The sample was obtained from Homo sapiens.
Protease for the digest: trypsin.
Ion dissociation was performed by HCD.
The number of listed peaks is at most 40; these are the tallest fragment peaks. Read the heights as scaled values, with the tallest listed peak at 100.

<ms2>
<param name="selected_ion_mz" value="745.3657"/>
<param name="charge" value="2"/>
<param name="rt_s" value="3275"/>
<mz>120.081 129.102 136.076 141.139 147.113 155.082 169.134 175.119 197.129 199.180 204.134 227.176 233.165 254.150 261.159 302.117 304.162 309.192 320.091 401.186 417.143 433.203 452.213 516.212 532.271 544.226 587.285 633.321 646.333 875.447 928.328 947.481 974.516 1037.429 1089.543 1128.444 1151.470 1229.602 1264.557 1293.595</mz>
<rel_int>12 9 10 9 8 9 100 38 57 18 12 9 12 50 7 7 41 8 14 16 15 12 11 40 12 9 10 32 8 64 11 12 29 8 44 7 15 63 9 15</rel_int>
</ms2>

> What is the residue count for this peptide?
It contains 13 residues.

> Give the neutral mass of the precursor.
By the relation M = (m/z − 1.00728) × 2, M is 1488.717 Da.

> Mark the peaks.
175.119: y1+ +R
304.162: y2+ +E
433.203: y3+ +E
532.271: y4+ +V
633.321: y5+ +T
875.447: y7+ +EL
974.516: y8+ +V
1089.543: y9+ +D
401.186: b4+
516.212: b5+ +D

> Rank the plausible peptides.
(+42.01)-VAGMDVELTVEER
Match confidence: 99%

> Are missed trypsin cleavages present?
Count: 0.

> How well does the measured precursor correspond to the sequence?
The m/z calculates to 745.3638, so the error is +2.6 ppm.

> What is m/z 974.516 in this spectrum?
The signal at m/z 974.516 is annotated y8+: the last 8 residues (VELTVEER), charge 1+.